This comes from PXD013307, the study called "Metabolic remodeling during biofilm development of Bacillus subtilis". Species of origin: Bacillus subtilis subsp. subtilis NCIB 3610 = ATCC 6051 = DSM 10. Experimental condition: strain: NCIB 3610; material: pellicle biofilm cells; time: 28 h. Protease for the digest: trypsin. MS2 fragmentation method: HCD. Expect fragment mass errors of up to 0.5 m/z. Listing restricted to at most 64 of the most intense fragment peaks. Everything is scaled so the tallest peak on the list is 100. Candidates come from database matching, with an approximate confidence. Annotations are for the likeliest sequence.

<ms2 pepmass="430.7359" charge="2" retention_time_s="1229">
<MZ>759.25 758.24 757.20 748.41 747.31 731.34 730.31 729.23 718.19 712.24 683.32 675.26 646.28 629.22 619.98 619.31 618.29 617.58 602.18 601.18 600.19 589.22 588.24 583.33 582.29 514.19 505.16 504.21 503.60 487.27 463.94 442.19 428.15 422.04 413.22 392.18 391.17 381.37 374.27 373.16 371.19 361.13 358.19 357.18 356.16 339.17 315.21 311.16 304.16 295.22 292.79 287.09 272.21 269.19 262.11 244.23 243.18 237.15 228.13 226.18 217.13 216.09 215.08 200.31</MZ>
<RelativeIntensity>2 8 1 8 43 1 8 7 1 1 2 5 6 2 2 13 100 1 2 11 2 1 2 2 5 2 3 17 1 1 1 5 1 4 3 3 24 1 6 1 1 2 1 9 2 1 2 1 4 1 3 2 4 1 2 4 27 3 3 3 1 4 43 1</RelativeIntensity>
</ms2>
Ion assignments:
mz,ion
215.08,b2+
374.27,y7++
391.17,a4+
442.19,y4+
646.28,y6+
729.23,y7-H2O+
730.31,y7-NH3+
731.34,y7-NH3+ isotope
747.31,y7+
748.41,y7+ isotope
Hits:
- LTGM[+15.9949]AVPR | 99%
Modifications: oxidation on M4 | Molecular formula: C36H65N11O11S | Matched intensity: 35% | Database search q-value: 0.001 | Source protein: 2-isopropylmalate synthase (leuA, P94565) | Measured neutral mass: 859.457 Da | Residues whose order the peaks leave open: G3-M4, A5-R8